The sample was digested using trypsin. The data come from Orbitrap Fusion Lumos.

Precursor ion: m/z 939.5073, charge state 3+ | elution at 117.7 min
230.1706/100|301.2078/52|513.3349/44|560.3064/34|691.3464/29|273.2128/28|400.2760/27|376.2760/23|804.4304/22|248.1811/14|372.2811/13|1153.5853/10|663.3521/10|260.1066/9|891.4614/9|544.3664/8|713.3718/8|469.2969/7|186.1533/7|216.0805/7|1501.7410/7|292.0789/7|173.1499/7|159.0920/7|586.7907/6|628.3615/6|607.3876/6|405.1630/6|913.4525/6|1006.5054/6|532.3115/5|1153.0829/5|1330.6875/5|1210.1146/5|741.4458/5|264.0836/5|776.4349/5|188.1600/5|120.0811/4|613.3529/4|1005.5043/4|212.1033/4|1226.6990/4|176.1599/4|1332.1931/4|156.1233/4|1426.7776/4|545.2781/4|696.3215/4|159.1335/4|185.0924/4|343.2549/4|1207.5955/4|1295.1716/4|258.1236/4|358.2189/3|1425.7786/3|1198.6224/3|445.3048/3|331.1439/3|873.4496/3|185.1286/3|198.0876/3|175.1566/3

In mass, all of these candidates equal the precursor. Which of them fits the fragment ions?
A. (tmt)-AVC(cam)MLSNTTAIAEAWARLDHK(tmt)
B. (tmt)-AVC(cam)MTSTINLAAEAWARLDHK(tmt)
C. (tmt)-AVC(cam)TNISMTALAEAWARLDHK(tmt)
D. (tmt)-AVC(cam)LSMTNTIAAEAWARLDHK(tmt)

A, peptide (tmt)-AVC(cam)MLSNTTAIAEAWARLDHK(tmt). Matching b and y ions: 14 for A, 11 for B, 10 for C and 11 for D.

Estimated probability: 99%
Peak labels: 159.0920 (immonium W), 185.1286 (int(AI)), 230.1706 (cleaved tag), 258.1236 (int(AW)), 260.1066 (int(VC(cam))), 264.0836 (int(C(cam)M-CO)), 273.2128 (a1), 292.0789 (int(C(cam)M)), 301.2078 (b1), 372.2811 (a2), 376.2760 (y1), 400.2760 (b2), 405.1630 (int(C(cam)ML)), 513.3349 (y2), 532.3115 (a3), 560.3064 (b3), 613.3529 (y8^2), 628.3615 (y3), 663.3521 (a4), 691.3464 (b4), 741.4458 (y4), 776.4349 (a5), 804.4304 (b5), 873.4496 (b6-H2O), 891.4614 (b6), 1005.5043 (b7), 1207.5955 (b9), 1425.7786 (y10), 1426.7776 (y10 iso1)